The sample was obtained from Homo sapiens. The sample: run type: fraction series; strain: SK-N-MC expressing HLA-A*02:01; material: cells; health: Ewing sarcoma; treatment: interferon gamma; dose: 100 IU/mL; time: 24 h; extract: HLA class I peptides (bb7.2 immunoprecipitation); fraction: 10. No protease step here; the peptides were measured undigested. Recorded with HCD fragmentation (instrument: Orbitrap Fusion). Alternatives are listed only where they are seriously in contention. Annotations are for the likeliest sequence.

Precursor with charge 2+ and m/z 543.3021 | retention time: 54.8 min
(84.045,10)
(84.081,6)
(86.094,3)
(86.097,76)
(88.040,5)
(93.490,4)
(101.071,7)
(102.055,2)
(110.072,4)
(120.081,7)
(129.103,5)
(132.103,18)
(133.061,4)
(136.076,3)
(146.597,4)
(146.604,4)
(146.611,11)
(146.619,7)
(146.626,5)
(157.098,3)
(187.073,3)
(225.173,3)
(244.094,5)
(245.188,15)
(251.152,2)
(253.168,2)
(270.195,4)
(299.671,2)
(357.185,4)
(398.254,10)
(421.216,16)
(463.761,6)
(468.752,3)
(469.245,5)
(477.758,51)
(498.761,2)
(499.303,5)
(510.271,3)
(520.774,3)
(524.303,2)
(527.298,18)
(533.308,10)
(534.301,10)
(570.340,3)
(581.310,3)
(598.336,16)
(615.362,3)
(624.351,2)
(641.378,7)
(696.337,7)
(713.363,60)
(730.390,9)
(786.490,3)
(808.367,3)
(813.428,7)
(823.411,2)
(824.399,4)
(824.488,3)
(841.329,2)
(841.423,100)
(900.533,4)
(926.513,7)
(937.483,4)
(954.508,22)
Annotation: 132.103 y1 +L, 245.188 y2 +L, 270.195 b2 +RL, 398.254 b3 +Q, 527.298 b4 +E, 598.336 b5 +A, 299.671 b5++, 713.363 b6 +D, 357.185 b6++, 841.423 b7 +Q, 421.216 b7++, 954.508 b8 +L, 477.758 b8++, 253.168 b2-NH3, 510.271 b4-NH3, 581.310 b5-NH3, 696.337 b6-NH3, 823.411 b7-H2O, 824.399 b7-NH3, 937.483 b8-NH3, 468.752 b8-H2O++, 469.245 b8-NH3++, 499.303 a4, 570.340 a5, 813.428 a7, 926.513 a8, 534.301 precursor-H2O++, 187.073 AD internal, 244.094 DQ internal, 84.045 imm. E-H2O, 86.097 imm. L/I, 88.040 imm. D, 101.071 imm. Q, 102.055 imm. E
Proposed sequence: RLQEADQLL
Certainty: secure
Mods: none; Share of listed intensity explained: 79%; Source protein: Golgin subfamily A member 5 (GOLGA5, Q8TBA6); Protein positions: 307-315; Measured neutral mass: 1084.590 Da; Residues the ladder does not order: R1-L2